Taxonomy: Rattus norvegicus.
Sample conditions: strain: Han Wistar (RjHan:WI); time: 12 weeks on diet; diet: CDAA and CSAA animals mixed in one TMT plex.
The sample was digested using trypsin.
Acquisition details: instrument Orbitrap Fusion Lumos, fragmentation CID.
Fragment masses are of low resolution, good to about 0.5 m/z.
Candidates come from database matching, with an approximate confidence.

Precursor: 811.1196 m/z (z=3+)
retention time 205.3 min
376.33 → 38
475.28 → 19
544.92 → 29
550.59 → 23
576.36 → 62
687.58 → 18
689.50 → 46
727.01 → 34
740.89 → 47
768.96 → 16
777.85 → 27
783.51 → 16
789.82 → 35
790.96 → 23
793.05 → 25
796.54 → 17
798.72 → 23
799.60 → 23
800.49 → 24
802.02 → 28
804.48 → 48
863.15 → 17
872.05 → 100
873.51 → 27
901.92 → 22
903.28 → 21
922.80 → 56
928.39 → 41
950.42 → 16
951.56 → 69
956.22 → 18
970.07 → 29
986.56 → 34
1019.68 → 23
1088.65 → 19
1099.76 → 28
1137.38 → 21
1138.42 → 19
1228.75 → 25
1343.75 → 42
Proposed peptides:
#1 [TMT6plex]-SVTVAEGLIEDHFDITVK[TMT6plex] (confidence 0.99)
Molecular formula: C104[13C]8H181N23[15N]2O34
Calculated mass: 2430.3412 Da
Error: -1.7 ppm
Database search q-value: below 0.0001
Source protein: Endoplasmic reticulum aminopeptidase 1 (Erap1, Q9JJ22)
Protein's organism: Rattus norvegicus
Measured neutral mass: 2430.337 Da
What each peak is: 376.33 = y1, 475.28 = y2, 544.92 = y7^2, 550.59 = b9^2, 576.36 = y3, 687.58 = b5, 689.50 = y4, 740.89 = b12^2, 804.48 = y5, 863.15 = b14-H2O^2, 872.05 = b14^2, 873.51 = b7, 928.39 = b15^2, 951.56 = y6, 970.07 = b16-H2O^2, 986.56 = b8, 1019.68 = b17-H2O^2, 1088.65 = y7, 1099.76 = b9, 1228.75 = b10, 1343.75 = b11